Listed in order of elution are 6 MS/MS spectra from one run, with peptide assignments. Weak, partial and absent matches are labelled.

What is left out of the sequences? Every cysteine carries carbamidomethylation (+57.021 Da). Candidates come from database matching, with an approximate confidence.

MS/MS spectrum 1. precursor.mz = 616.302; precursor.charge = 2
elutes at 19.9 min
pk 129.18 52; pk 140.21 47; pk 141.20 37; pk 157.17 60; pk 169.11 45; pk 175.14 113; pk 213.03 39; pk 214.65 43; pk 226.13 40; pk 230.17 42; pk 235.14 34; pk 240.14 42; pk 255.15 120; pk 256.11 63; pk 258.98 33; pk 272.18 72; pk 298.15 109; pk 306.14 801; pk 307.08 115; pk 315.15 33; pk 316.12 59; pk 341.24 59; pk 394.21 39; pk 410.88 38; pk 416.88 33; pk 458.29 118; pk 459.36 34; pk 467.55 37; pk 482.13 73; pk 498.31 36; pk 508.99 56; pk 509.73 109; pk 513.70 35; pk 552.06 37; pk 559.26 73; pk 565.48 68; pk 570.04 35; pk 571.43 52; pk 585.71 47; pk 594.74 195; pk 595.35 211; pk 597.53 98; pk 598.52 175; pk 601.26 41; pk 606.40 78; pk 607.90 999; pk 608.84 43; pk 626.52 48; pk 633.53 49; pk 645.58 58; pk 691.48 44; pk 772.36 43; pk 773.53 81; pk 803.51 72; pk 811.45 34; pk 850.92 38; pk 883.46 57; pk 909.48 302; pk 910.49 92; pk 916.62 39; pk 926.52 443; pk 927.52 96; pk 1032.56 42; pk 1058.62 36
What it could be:
* (+43.01)-RGQIQGQDMR | doubtful, 35%
* none of these | leaning, 65%
Peak labels:
175.14 y1
306.14 y2
606.40 y5
1032.56 y9
498.31 b4
626.52 b5
811.45 b7
926.52 b8
157.17 y1-H2O
240.14 b2-NH3
909.48 b8-NH3
910.49 b8-NH3 M+1
927.52 b8 M+1

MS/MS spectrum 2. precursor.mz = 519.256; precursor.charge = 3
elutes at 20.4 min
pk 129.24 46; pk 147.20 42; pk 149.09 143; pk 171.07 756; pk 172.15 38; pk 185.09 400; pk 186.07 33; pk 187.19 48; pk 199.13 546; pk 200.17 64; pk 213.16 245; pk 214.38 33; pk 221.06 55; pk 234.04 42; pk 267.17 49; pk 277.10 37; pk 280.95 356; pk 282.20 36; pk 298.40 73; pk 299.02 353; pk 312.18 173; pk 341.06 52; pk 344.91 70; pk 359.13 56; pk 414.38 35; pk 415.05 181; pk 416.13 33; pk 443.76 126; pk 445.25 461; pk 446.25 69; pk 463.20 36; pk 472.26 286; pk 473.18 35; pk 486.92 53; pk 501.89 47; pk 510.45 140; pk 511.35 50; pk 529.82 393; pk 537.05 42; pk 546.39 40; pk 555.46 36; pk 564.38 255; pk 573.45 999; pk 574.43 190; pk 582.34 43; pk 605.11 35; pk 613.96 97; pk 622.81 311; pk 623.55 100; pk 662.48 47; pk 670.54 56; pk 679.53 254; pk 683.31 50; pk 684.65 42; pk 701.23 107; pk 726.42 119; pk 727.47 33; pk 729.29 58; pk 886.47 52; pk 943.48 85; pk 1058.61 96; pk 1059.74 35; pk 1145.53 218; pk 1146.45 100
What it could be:
* VVIVSN(+0.98)GCGSHPNSK | confident, 99%
Intensity explained: 61%
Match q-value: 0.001
Order taken from the database: G9-S10, P12-N13
Peak labels:
147.20 y1
234.04 y2
445.25 y4
582.34 y5
726.42 y7
886.47 y8
443.76 y8^2
943.48 y9
472.26 y9^2
1058.61 y10
529.82 y10^2
1145.53 y11
573.45 y11^2
622.81 y12^2
679.53 y13^2
199.13 b2
312.18 b3
613.96 y12-H2O^2
171.07 a2
564.38 y5-H2O or y11-H2O^2
446.25 y4 M+1
727.47 y7 M+1
1059.74 y10 M+1
1146.45 y11 M+1

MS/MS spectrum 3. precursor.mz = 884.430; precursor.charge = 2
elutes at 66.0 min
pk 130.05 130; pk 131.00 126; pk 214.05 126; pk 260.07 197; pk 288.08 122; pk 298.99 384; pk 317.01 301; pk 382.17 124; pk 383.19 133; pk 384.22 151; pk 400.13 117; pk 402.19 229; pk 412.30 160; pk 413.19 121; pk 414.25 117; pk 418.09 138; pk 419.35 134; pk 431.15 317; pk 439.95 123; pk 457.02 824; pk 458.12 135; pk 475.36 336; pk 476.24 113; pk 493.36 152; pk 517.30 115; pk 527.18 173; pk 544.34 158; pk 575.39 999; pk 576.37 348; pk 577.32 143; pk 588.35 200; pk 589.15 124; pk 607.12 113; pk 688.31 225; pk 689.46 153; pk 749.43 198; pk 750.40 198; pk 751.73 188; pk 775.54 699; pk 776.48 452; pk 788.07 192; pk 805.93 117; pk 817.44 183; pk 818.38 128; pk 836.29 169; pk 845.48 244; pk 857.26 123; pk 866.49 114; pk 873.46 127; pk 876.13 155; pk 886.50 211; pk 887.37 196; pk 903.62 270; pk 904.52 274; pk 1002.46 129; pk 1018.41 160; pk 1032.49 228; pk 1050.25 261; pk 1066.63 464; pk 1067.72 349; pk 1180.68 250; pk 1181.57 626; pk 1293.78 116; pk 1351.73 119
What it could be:
* (+43.01)-DTGTGLNYQSIGSGGGIK | leaning, 75%
* none of these | doubtful, 25%
Peak labels:
431.15 y5
575.39 y7
688.31 y8
775.54 y9
903.62 y10
1066.63 y11
1180.68 y12
1293.78 y13
418.09 b4
475.36 b5
588.35 b6
886.50 y10-NH3
400.13 b4-H2O
260.07 b2 or y2
317.01 b3 or y3
476.24 b5 M+1
576.37 y7 M+1
776.48 y9 M+1
1067.72 y11 M+1

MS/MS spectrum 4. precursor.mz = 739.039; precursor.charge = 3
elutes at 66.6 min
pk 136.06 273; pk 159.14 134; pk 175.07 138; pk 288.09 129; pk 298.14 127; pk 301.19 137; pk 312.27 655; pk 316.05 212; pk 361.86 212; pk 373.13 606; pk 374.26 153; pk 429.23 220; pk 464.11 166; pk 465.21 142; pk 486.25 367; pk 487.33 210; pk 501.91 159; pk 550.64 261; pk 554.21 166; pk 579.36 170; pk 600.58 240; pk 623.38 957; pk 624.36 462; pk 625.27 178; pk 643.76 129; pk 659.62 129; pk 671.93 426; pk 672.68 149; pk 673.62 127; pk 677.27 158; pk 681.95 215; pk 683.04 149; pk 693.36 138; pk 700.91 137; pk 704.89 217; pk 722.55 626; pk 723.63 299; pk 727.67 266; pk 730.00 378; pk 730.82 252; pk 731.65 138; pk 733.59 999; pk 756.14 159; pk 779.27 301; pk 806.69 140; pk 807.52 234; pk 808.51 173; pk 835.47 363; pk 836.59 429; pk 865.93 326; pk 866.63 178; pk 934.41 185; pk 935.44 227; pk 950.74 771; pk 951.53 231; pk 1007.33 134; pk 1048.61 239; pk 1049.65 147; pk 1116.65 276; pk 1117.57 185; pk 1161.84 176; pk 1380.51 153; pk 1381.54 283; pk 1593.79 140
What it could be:
* N(+0.98)SIDIDREGDTYIVHLPTR | fairly confident, 95%
Intensity explained: 51%
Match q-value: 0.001
Protein: SPOR domain-containing protein (BK022_16450, A0A1S1P7B6)
Order taken from the database: N1-S2, D4-I5, R7-D10, T11-Y12, P17-T18
Peak labels:
175.07 y1
373.13 y3
486.25 y4
623.38 y5
312.27 y5^2
722.55 y6
835.47 y7
550.64 y9^2
779.27 y13^2
836.59 y14^2
950.74 y16^2
1007.33 y17^2
671.93 y17^3
316.05 b3
1116.65 b10
1380.51 b12
298.14 b3-H2O
681.95 b12-H2O^2
288.09 a3
700.91 y12^2 or y18^3
136.06 immonium Y
374.26 y3 M+1
624.36 y5 M+1
723.63 y6 M+1
1117.57 b10 M+1

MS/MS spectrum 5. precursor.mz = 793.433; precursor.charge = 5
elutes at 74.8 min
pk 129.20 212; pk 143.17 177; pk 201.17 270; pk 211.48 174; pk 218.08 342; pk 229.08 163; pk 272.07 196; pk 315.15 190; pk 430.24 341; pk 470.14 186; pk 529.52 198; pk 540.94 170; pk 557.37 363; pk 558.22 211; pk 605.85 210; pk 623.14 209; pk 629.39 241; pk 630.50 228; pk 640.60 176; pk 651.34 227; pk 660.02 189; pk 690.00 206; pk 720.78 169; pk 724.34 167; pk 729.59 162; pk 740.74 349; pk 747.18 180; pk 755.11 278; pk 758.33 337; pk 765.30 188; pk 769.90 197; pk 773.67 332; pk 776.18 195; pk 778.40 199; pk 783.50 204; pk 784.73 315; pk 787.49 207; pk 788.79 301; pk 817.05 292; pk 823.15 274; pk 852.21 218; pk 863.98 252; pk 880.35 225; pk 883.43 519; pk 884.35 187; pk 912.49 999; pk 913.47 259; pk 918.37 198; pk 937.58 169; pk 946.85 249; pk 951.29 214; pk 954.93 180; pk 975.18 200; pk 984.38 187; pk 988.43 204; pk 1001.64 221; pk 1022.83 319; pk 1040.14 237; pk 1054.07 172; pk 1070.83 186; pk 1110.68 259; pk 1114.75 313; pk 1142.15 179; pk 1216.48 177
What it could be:
* SKDIIISGGENISSIEVEDALFKHPAVAAAAVVAKPDAK at M+2 | fairly confident, 90%
Intensity explained: 34%
Protein: 3-methylmercaptopropionyl-CoA ligase (KEC54_23400, A0AAX3WCN0)
Order taken from the database: S1-I5, I6-N11, S14-E16, E18-D19, A20-H24, P25-V33, A34-K35, P36-D37, A38-K39
Peak labels:
218.08 y2
430.24 y4
629.39 y6
690.00 y15^2
988.43 y20^2
740.74 y22^3
773.67 y23^3
883.43 y26^3
912.49 y27^3
557.37 b5
1114.75 b11
129.20 y1-H2O
201.17 y2-NH3
315.15 y3-H2O or y6^2
758.33 b15^2 or y16^2

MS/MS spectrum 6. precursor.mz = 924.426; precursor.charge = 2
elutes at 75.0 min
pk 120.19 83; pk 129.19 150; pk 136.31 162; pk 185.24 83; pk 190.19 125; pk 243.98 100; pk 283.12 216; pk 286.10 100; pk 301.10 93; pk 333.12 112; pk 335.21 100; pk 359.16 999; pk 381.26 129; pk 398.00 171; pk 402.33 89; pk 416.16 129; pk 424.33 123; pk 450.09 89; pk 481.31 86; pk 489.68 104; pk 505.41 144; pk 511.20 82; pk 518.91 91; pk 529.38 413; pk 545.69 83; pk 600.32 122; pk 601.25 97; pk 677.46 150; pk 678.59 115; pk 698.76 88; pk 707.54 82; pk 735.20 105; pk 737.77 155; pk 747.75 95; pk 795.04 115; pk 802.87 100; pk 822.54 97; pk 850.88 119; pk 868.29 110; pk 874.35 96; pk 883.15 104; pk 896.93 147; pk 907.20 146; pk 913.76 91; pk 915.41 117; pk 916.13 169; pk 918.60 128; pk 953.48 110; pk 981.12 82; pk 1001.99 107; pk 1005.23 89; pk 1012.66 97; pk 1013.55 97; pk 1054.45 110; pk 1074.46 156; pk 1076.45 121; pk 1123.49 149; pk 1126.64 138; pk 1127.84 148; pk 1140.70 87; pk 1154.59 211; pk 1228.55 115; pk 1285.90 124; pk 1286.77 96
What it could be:
* N(+0.98)GQDFGTDSPLDAGIPSR | fairly confident, 95%
Intensity explained: 28%
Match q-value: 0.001
Order taken from the database: N1-Q3, F5-G6, T7-D8, S9-D12, G14-I15, P16-R18
Peak labels:
359.16 y3
529.38 y5
600.32 y6
1012.66 y10
1228.55 y12
301.10 b3
416.16 b4
283.12 b3-H2O
915.41 p-H2O^2
120.19 immonium F

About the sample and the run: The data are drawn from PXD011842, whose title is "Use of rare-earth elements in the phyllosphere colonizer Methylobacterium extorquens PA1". Organism: Methylorubrum extorquens PA1. Proteins were proteolysed with trypsin. Measured on Orbitrap Fusion (HCD). Fragments were measured at unit resolution, so match them within 0.5 m/z.